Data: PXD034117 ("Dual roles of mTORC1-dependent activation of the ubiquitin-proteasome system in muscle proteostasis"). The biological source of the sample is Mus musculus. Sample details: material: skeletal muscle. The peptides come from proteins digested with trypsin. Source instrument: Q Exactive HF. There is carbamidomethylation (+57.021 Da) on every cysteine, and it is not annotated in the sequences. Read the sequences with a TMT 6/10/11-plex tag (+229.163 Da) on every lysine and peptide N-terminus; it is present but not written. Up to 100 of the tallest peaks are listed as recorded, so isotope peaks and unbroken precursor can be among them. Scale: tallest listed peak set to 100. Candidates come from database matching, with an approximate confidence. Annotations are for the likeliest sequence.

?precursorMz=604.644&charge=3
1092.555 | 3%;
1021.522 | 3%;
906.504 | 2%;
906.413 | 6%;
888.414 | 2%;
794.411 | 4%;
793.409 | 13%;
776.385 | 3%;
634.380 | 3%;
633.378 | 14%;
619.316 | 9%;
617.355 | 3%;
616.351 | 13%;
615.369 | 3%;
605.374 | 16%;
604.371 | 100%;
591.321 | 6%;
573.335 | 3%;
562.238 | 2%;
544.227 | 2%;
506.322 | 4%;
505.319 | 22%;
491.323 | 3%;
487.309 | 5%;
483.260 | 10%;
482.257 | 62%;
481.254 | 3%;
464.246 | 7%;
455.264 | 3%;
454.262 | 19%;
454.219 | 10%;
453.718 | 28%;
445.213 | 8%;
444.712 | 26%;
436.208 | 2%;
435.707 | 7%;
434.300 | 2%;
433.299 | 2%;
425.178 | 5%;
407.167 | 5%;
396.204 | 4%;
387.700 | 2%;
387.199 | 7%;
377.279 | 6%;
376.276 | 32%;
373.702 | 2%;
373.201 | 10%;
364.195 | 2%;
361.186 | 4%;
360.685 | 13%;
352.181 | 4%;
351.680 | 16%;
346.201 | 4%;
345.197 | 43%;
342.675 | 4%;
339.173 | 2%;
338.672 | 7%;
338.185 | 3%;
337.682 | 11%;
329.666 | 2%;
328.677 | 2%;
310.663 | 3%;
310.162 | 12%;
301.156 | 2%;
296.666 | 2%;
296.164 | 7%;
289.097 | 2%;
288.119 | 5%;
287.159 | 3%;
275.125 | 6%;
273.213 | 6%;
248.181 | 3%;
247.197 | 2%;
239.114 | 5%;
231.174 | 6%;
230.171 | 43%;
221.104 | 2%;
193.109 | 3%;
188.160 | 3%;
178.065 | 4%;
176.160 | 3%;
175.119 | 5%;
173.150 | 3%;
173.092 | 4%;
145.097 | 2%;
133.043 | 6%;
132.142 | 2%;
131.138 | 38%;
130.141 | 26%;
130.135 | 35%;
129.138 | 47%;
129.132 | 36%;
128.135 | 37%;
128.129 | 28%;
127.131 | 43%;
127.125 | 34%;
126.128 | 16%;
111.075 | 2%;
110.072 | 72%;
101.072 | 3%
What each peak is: 101.072 [imm. Q], 110.072 [imm. H], 111.075 [imm. H M+1], 126.128 [tag reporter], 127.125 [tag reporter], 127.131 [tag reporter], 128.129 [tag reporter], 128.135 [tag reporter], 129.132 [tag reporter], 129.138 [tag reporter], 130.135 [tag reporter], 130.141 [tag reporter], 131.138 [tag reporter], 132.142 [tag reporter M+1], 133.043 [imm. C(cam)], 145.097 [int TA-CO], 173.092 [int TA], 221.104 [int HT-H2O], 230.171 [whole tag], 231.174 [whole tag M+1], 239.114 [int HT], 275.125 [int HH], 288.119 [int TAD], 289.097 [int CQ], 301.156 [b3-H2O²⁺], 310.162 [b3²⁺], 310.663 [b3²⁺ M+1], 345.197 [b1], 346.201 [b1 M+1], 351.680 [b4-H2O²⁺], 352.181 [b4-H2O²⁺ M+1], 360.685 [b4²⁺], 361.186 [b4²⁺ M+1], 376.276 [y1], 377.279 [y1 M+1], 387.199 [b5-H2O²⁺], 387.700 [b5-H2O²⁺ M+1], 396.204 [b5²⁺], 425.178 [int HTAD], 444.712 [b6-H2O²⁺], 445.213 [b6-H2O²⁺ M+1], 453.718 [b6²⁺], 454.219 [b6²⁺ M+1], 454.262 [a2], 455.264 [a2 M+1], 464.246 [b2-H2O], 482.257 [b2], 483.260 [b2 M+1], 487.309 [y2-H2O], 505.319 [y2], 506.322 [y2 M+1], 591.321 [a3], 615.369 [y3-H2O], 616.351 [y3-NH3], 617.355 [y3-NH3 M+1], 619.316 [b3], 633.378 [y3], 634.380 [y3 M+1], 776.385 [y4-NH3], 793.409 [y4], 794.411 [y4 M+1], 888.414 [b6-H2O], 1021.522 [y6], 1092.555 [y7]
Interpretation: DHHTADLCQEK - near certain
Monoisotopic mass: 1810.9038 Da
Bond coverage: 10 of 10
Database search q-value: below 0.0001
Source protein: Protein-glutamine gamma-glutamyltransferase 2 (Tgm2, P21981)
Location: 20-30
Taxon: Mus musculus
Neutral mass: 1810.910 Da